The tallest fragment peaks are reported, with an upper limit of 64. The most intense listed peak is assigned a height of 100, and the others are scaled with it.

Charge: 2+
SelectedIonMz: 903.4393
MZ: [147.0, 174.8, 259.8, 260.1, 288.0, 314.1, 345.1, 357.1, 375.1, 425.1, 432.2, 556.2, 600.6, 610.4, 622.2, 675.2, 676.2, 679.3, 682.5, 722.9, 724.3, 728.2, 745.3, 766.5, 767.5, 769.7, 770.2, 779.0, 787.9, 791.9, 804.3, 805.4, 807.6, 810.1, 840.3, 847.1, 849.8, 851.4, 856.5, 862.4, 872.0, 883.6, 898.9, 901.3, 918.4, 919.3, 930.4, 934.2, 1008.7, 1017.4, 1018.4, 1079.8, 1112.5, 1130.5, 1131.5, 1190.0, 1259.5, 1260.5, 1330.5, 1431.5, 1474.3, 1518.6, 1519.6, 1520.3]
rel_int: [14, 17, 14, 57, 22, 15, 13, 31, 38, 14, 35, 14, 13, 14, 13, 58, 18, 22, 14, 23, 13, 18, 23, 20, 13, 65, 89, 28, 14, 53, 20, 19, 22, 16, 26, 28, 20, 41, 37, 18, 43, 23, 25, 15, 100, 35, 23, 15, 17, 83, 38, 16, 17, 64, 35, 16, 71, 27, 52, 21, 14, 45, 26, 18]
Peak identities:
mz,ion
432.2,y4
675.2,y7
804.3,y8
918.4,y9
1017.4,y10
1130.5,y11
1259.5,y12
1330.5,y13
1518.6,y15
288.0,b2
676.2,b6
901.3,y9-NH3
1112.5,y11-H2O
357.1,b3-H2O
147.0,a1
260.1,a2
375.1,b3 or y3
1431.5,b14 or y14
919.3,y9 13C
1018.4,y10 13C
1260.5,y12 13C
1519.6,y15 13C
Candidate: C[+71.0371]LSTAELVNEGGEGTVR
Assignment confidence: medium, 70%
Precursor neutral mass: 1804.864 Da

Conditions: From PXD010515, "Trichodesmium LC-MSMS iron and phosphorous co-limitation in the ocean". The sample was taken from Trichodesmium erythraeum IMS101. The sample: strain: IMS101. The protease here was trypsin. Acquisition instrument: Orbitrap Fusion. Fragments were measured at unit resolution, so match them within 0.5 m/z.